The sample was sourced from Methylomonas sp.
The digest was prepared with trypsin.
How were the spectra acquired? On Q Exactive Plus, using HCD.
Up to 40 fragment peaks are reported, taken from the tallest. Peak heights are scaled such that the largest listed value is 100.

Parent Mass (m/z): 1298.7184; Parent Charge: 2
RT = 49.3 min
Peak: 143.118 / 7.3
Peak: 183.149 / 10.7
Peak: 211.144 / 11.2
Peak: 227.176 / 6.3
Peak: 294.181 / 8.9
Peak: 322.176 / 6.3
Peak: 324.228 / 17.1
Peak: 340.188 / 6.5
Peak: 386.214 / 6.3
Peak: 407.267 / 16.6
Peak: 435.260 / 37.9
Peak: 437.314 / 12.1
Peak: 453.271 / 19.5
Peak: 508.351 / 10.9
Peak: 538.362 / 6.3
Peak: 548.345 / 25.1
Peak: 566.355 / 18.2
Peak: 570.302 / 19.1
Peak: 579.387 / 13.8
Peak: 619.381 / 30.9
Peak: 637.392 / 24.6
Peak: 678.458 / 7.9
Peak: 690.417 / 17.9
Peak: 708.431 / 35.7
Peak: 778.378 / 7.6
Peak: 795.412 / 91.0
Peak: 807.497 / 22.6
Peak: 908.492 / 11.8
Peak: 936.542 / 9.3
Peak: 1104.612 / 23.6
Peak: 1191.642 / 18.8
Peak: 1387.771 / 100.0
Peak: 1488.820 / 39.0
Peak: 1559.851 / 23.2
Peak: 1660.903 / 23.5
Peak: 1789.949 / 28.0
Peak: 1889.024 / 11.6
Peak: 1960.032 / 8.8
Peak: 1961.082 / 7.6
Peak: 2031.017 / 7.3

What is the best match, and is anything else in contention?
1. EPILLAAVETATPVSPVIPQPSPNR (very high, 99%)

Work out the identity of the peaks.
int(PI-CO): 183.149
int(PI): 211.144
int(IL): 227.176
b3-H2O: 322.176
int(PIL): 324.228
b3: 340.188
y3: 386.214
int(PVIP): 407.267
b4-H2O: 435.260
int(PILL): 437.314
b4: 453.271
int(PILLA): 508.351
a5: 538.362
b5-H2O: 548.345
b5: 566.355
y5: 570.302
int(PILLAA): 579.387
b6-H2O: 619.381
b6: 637.392
b7-H2O: 690.417
b7: 708.431
y7-NH3: 778.378
y7: 795.412
b8: 807.497
y8: 908.492
b9: 936.542
y10: 1104.612
y11: 1191.642
y13: 1387.771
y14: 1488.820
y15: 1559.851
y16: 1660.903
y17: 1789.949
y18: 1889.024
y19: 1960.032

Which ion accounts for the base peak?
It is y13 at m/z 1387.771: the last 13 residues (PVSPVIPQPSPNR), charge 1+.

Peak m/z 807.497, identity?
m/z: 807.497 | Ion: b8 | Description: the first 8 residues (EPILLAAV), charge 1+